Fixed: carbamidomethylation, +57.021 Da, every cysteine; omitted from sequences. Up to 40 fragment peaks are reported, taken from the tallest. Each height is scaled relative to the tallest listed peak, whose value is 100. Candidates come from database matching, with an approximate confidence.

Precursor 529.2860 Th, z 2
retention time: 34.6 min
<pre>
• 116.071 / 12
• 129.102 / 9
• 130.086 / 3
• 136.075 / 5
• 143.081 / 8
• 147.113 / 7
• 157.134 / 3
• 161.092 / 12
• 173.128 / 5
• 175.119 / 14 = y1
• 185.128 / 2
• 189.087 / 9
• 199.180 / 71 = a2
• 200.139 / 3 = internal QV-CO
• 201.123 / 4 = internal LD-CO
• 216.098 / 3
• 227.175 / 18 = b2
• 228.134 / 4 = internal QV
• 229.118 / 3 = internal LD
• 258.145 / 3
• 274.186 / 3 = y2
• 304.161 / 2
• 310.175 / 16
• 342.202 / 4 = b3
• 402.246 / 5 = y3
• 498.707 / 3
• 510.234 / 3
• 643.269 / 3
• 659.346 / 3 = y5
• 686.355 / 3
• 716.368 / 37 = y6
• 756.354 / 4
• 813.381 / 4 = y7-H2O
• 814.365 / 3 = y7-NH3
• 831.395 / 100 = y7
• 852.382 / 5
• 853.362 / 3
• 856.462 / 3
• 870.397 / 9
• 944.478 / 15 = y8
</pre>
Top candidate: LLDGEQQVR
Confidence: 0.99
Also possible: nothing close
Modified residues: none
Precursor mass error: +1.0 ppm
Matched intensity: 68%
Bonds covered: 7 of 8
Observed mass: 1056.557 Da
Residues the ladder does not order: E5-Q6

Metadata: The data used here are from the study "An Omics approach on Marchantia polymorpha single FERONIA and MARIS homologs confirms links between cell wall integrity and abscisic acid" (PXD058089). Species: Marchantia polymorpha. The sample: run type: fraction series; material: thallus with rhizoids; pooled conditions: Tak-1, Tak-2, Mpfer-1, Mpmri-1; extract: strong cation exchange fractionation; fraction: SCX fraction 6. enzyme=trypsin. Precursors were fragmented using HCD; instrument: Q Exactive Plus.